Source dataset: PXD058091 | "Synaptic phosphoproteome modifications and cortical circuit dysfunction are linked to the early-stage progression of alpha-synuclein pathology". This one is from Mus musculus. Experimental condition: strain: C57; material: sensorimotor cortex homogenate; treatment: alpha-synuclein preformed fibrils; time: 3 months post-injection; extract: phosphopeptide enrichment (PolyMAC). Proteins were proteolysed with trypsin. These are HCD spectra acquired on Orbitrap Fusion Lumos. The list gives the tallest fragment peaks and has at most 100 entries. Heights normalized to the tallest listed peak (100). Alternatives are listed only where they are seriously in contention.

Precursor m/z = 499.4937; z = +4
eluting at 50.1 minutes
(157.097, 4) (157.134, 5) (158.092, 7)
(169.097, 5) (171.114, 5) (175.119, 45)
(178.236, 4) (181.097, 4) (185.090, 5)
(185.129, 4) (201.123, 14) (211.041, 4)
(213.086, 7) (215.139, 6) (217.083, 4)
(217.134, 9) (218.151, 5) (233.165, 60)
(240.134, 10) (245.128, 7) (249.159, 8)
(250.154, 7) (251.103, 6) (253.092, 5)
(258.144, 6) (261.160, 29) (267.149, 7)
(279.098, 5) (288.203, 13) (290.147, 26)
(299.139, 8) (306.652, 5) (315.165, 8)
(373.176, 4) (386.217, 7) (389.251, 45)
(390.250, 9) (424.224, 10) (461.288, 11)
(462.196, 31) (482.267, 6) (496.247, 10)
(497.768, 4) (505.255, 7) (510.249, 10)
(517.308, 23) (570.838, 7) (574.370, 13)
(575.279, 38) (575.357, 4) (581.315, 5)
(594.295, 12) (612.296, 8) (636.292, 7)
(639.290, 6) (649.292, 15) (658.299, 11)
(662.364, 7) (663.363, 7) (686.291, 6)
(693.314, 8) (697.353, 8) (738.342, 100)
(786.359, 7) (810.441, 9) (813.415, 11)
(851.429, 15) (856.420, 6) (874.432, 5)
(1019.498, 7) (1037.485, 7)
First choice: EKEKDPFYYDYQTLR - near certain, 99%
Theoretical neutral mass: 1993.9422 Da
Error: +1.8 ppm
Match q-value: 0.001
Organism: Mus musculus
Annotated peaks: y1-NH3 (158.092), y1 (175.119), b3-H2O++ (185.090), b2-H2O (240.134), y4-H2O++ (250.154), b2 (258.144), y2 (288.203), b5-H2O++ (306.652), y3 (389.251), b8-H2O++ (510.249), y4 (517.308), b5-H2O (612.296), b10-H2O++ (649.292), b10++ (658.299), y5-H2O (662.364), b7-H2O (856.420), b7 (874.432), b8-H2O (1019.498), b8 (1037.485)